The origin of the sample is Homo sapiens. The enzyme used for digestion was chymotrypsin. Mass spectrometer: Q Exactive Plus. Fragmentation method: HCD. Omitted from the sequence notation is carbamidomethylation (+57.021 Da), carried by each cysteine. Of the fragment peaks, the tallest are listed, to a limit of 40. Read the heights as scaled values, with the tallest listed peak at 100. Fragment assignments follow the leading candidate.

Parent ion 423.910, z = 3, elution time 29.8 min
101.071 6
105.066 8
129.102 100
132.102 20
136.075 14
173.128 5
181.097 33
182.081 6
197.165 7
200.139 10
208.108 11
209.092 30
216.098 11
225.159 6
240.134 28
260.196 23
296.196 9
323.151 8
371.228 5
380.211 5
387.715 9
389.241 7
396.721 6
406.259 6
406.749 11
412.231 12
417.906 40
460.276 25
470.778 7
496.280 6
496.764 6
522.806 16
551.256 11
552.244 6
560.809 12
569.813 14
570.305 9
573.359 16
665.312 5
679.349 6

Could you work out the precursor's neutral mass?
From (m/z − 1.00728) × 3 we get 1268.708 Da.

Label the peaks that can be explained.
132.102 y1, 260.196 y2, 389.241 y3, 460.276 y4, 573.359 y5, 522.806 y9²⁺, 569.813 b10²⁺, 371.228 y3-H2O, 406.259 y7-H2O²⁺, 406.749 y7-NH3²⁺, 470.778 y8-NH3²⁺, 208.108 b2-H2O, 209.092 b2-NH3, 551.256 b5-H2O, 552.244 b5-NH3, 679.349 b6-H2O, 396.721 b7-H2O²⁺, 496.764 b9-H2O²⁺, 560.809 b10-H2O²⁺, 101.071 a1, 417.906 p-H2O³⁺, 216.098 int. SQ

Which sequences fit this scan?
#1 QPSQQKLAEKL: secure, 99%

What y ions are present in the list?
y1, y2, y3, y4, y5 and y9.